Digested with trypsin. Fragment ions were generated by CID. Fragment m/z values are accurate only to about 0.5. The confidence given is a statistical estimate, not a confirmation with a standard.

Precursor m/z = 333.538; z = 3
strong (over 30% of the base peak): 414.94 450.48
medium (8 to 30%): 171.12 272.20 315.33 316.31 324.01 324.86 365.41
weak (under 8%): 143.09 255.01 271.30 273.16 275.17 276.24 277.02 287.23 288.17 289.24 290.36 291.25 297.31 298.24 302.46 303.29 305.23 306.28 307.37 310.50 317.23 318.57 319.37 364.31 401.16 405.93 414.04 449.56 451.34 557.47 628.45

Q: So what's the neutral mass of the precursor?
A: Taking the proton mass 1.00728 off the m/z and then multiplying by 3 gives 997.592 Da.

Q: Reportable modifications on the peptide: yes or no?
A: No modifications to list.

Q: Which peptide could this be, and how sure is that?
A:
#1 VAVVTKEPR: very strong

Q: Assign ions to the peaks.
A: {"143.09": "a2", "171.12": "b2", "272.20": "y2", "364.31": "b7(2+)", "365.41": "y6(2+)", "414.94": "y7(2+)", "450.48": "y8(2+)"}

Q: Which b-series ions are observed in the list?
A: b2 and b7.

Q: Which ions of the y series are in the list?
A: y2, y6, y7 and y8.

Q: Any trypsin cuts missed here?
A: The peptide has 1, after K6.